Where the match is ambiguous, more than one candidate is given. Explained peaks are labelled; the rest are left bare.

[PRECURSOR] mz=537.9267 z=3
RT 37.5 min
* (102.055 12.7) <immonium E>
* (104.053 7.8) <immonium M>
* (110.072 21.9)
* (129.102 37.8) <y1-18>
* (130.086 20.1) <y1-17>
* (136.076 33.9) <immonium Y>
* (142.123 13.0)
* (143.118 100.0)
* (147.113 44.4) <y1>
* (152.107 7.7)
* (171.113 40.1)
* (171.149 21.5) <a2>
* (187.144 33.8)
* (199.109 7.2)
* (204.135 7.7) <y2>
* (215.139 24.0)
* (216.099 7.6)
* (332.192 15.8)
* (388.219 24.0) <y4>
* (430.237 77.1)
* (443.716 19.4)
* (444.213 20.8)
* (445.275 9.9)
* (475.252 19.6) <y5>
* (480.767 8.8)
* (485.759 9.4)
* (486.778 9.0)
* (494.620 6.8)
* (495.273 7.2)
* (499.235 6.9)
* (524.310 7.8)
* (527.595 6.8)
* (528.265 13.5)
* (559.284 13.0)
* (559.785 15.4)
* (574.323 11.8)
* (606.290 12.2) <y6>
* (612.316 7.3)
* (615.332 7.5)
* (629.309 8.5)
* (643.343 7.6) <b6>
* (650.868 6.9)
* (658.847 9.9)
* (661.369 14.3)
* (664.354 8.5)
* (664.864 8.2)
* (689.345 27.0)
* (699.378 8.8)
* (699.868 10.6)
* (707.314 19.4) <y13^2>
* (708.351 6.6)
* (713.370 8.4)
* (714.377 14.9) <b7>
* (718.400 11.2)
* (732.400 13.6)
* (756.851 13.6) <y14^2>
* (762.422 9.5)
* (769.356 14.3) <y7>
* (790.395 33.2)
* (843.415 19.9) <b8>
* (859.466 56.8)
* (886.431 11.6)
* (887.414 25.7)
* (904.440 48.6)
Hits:
* VVCRANAEYMSPSGK: 99%
PTMs: none
Error: +2.3 ppm
Intensity explained: 28%
Protein match: Metaxin-2 (Mtx2, O88441)
Taxon: Mus musculus
Observed mass: 1610.758 Da
Order not shown by the fragments: C3-N6, P12-S13

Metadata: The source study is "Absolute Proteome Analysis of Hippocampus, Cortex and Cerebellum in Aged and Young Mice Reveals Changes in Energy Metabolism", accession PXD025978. The biological source of the sample is Mus musculus. Proteins were cut into peptides with trypsin. Instrument and fragmentation method: Q Exactive HF, HCD.